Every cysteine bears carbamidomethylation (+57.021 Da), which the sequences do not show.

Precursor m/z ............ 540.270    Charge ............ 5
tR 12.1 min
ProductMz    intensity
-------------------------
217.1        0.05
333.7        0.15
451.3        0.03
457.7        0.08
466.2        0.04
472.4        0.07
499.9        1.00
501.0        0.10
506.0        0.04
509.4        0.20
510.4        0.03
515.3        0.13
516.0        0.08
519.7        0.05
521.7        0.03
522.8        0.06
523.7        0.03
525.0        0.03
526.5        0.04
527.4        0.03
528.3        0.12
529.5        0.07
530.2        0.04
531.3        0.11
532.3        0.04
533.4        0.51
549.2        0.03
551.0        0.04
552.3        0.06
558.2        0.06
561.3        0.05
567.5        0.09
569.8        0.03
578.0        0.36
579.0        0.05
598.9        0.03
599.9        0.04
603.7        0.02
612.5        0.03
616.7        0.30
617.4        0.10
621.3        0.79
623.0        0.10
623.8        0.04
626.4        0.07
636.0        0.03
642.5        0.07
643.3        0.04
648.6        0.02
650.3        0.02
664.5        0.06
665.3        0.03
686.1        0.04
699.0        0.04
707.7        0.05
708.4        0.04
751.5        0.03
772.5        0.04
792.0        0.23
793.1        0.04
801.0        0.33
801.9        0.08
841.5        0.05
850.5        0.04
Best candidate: SEAQKPSEKGEVGSEGVPPAAEEEKK
Match probability: 90%
Calculated monoisotopic mass: 2696.3141 Da | From protein: Hypoxia up-regulated protein 1 (HYOU1, A0A9L0R567) | Location: 670-695 | Organism: Equus caballus | Stretches of unproven order: S1-E2, A3-E15, P18-E22, E23-K26
Peak assignments:
217.1 b2
499.9 y9^2
515.3 y4-H2O or b15^3
533.4 y4
567.5 b17^3
578.0 y11^2
792.0 b16-H2O^2
801.0 b16^2

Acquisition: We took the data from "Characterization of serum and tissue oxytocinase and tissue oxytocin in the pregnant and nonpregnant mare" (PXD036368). Biological source: Equus caballus. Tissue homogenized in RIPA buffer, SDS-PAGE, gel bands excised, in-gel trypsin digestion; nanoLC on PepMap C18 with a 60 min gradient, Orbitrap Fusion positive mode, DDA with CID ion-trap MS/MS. The enzyme used for digestion was trypsin. The peptides were measured on Orbitrap Fusion. Fragments were measured at unit resolution, so match them within 0.5 m/z.